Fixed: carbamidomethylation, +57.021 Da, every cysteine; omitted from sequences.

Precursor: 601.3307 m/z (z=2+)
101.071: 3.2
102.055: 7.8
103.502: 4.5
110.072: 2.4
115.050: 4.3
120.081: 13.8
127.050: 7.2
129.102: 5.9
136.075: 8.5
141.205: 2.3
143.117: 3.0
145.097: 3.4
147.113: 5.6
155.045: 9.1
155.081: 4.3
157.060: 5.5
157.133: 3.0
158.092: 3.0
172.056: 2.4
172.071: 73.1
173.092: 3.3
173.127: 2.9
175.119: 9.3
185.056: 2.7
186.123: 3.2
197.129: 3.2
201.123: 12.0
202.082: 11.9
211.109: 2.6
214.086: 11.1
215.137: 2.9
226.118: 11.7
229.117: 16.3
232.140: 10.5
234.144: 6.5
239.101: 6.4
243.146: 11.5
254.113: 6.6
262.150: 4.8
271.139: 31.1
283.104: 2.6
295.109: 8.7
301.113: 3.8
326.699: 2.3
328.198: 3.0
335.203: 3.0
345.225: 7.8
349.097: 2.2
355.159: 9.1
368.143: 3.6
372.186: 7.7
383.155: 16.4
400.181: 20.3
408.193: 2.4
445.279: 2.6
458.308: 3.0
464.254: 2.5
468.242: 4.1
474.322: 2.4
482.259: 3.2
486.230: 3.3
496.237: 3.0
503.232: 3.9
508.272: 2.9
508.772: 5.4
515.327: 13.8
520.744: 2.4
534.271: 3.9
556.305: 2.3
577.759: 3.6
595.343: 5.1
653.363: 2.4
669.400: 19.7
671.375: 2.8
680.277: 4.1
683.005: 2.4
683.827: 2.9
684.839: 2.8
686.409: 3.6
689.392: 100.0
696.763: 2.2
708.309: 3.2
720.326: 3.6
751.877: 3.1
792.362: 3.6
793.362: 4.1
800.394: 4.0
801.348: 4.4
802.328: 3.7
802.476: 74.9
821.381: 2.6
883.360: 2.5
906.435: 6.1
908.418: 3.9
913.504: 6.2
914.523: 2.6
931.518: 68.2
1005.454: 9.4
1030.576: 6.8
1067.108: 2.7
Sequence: GNVEISSGLLGR
Chance of being right: 0.99
Formula: C50H88N16O18 | Theoretical neutral mass: 1200.6463 Da | Cleavages seen: 9 of 11 | Observed mass: 1200.647 Da | Order not shown by the fragments: G1-N2
Identified fragments: 689.39 is y7, 802.48 is y8, 172.07 is b2, 931.52 is y9, 271.14 is b3, 400.18 is b4, 383.16 is b4-NH3, 229.12 is int(VE), 515.33 is y5, 201.12 is int(IS), 243.15 is a3, 232.14 is y2, 175.12 is y1, 155.05 is b2-NH3, 102.06 is E immonium, 345.23 is y3, 372.19 is a4, 1030.58 is y10, 254.11 is b3-NH3, 913.50 is y9-H2O, 458.31 is y4, 496.24 is b5-NH3, 158.09 is y1-NH3, 328.20 is y3-NH3, 173.13 is int(IS-CO), 671.38 is y7-H2O, 211.11 is int(VE-H2O)

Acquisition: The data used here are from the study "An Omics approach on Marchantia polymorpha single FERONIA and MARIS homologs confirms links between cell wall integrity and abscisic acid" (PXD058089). The sample derives from Marchantia polymorpha. The protein sample was treated with trypsin for digestion. Spectra were recorded on Q Exactive Plus using HCD fragmentation.